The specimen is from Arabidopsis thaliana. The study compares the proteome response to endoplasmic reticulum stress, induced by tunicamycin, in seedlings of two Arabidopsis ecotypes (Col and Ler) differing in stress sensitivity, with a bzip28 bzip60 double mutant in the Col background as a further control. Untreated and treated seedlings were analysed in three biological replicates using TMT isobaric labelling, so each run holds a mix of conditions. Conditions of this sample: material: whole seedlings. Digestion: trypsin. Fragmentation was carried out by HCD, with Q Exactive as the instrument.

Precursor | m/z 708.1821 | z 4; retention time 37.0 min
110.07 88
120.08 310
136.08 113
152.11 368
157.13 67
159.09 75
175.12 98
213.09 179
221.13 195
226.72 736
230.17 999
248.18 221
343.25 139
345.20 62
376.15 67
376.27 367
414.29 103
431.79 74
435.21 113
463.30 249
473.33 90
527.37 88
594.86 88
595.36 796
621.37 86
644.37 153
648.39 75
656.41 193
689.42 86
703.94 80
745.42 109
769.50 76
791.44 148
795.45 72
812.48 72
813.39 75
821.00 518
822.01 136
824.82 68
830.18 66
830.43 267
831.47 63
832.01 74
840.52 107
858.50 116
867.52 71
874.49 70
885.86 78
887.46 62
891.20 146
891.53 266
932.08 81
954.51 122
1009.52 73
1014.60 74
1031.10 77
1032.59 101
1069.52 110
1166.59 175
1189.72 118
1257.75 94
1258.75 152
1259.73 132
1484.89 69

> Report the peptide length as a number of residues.
Peptide length = 17 residues.

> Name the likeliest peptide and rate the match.
(tmt)-IALELAQSLK(tmt)DPTEEK(tmt)K(tmt)
Estimated probability: 99%

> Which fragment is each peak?
m/z 230.17: intact tag
m/z 343.25: b1+
m/z 376.27: y1+
m/z 414.29: b2+
m/z 431.79: y3++
m/z 527.37: b3+
m/z 595.36: y6++
m/z 621.37: y10+++
m/z 644.37: y7-NH3++
m/z 656.41: b4+
m/z 703.94: parent-NH3++++
m/z 769.50: b5+
m/z 812.48: b11-NH3++
m/z 821.00: b11++
m/z 840.52: b6+
m/z 1031.10: y12++
m/z 1189.72: y6+

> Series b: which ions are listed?
b1, b2, b3, b4, b5, b6 and b11.

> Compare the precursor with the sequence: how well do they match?
Error -1.5 ppm vs. calculated m/z 708.1831.

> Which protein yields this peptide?
Protein FLUORESCENT IN BLUE LIGHT, chloroplastic (FLU, Q940U6), residues 228 to 244.